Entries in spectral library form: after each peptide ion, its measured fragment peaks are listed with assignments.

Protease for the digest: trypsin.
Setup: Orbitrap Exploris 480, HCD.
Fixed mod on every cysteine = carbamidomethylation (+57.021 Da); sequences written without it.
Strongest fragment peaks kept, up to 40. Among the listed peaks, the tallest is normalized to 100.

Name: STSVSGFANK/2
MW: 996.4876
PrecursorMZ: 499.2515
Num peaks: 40
110.071 10
116.071 30
120.081 8 imm F
128.107 6
129.102 25 y1-H2O
136.076 14
143.082 22
147.113 9 y1
159.113 16
161.092 27 a2
171.077 16 b2-H2O
173.129 100
175.119 15
187.108 6
189.087 18 b2
201.124 10
226.119 5
233.129 48
240.098 14
258.109 21 b3-H2O
261.124 14
261.156 12 y2
292.130 7 internal SGF
332.193 10 y3
375.166 5
386.110 9
398.674 39
422.182 13
456.257 8
519.198 7
536.226 70
536.283 12 y5
538.224 6
623.315 49 y6
682.262 6
699.289 85
722.383 12 y7
779.317 7
796.341 95
809.416 34 y8
Confidence: firm